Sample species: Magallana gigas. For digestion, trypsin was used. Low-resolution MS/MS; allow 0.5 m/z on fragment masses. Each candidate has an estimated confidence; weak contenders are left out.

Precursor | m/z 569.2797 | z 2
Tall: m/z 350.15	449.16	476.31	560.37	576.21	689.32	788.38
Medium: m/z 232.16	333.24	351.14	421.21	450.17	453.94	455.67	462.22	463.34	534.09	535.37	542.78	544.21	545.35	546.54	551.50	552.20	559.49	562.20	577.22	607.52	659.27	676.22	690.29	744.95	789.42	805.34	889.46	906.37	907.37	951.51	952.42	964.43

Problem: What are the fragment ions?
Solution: {"232.16": "y2", "333.24": "y3", "350.15": "b3", "351.14": "b3 13C", "421.21": "a4", "449.16": "b4", "450.17": "b4 13C", "462.22": "y4", "463.34": "y4 13C", "476.31": "y8^2", "544.21": "b5-H2O", "545.35": "b5-H2O 13C", "560.37": "precursor-H2O^2", "562.20": "b5", "576.21": "y5", "577.22": "y5 13C", "659.27": "b6-NH3", "676.22": "b6", "689.32": "y6", "690.29": "y6 13C", "788.38": "y7", "789.42": "y7 13C", "805.34": "b7", "889.46": "b8-NH3", "906.37": "b8", "907.37": "b8 13C", "951.51": "y8", "952.42": "y8 13C"}

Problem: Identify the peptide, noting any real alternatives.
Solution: GEYVLNETGR (0.99)

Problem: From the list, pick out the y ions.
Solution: y2, y3, y4, y5, y6, y7 and y8.

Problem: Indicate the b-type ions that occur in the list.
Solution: b3, b4, b5, b6, b7 and b8.

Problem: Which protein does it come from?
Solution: Transglutaminase-like domain-containing protein (A0A8W8K4D7), residues 234 to 243 (shared; other genes: 3).

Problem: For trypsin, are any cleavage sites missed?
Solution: None present.